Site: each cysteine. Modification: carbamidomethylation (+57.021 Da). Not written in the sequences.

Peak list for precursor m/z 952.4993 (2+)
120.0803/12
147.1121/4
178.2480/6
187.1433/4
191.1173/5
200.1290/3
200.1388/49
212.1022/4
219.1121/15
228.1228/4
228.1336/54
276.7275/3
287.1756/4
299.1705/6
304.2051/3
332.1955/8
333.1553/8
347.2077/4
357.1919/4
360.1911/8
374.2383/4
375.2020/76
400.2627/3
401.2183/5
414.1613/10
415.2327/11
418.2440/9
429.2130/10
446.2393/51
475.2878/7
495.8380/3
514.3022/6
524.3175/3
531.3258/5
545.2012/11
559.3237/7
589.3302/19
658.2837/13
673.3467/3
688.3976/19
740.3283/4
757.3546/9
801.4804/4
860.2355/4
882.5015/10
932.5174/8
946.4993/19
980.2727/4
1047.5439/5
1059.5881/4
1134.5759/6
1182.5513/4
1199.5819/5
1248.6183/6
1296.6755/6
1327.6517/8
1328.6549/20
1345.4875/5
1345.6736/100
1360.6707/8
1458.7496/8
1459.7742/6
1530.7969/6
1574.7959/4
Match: NIFAIPNSDMIVNTNLK
Conf.: firm, 99%
Elemental formula: C84H138N22O26S
Monoisotopic mass: 1902.9873 Da
Intensity explained: 77%
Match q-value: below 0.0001
Order taken from the database: N1-I2, N15-L16
Identified fragments: 120.08 is F immonium | 147.11 is y1 | 191.12 is int(FA-CO) | 200.14 is a2 | 212.10 is int(PN) | 219.11 is int(FA) | 228.13 is b2 | 332.20 is int(IFA) | 347.21 is a3 | 357.19 is b3-H2O | 374.24 is y3 | 375.20 is b3 | 414.16 is int(PNSD) | 418.24 is a4 | 429.21 is b4-NH3 | 446.24 is b4 | 475.29 is y4 | 531.33 is a5 | 545.20 is int(PNSDM) | 559.32 is b5 | 589.33 is y5 | 658.28 is int(PNSDMI) | 673.35 is y12^2+ | 688.40 is y6 | 801.48 is y7 | 932.52 is y8 | 1047.54 is y9 | 1134.58 is y10 | 1199.58 is b11-NH3 | 1248.62 is y11 | 1327.65 is y12-H2O | 1328.65 is y12-NH3 | 1345.67 is y12 | 1458.75 is y13

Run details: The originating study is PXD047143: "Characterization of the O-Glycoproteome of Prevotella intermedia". Material from Prevotella intermedia ATCC 25611 = DSM 20706 was analysed. Proteins were proteolysed with trypsin. Instrument: Orbitrap Fusion Lumos.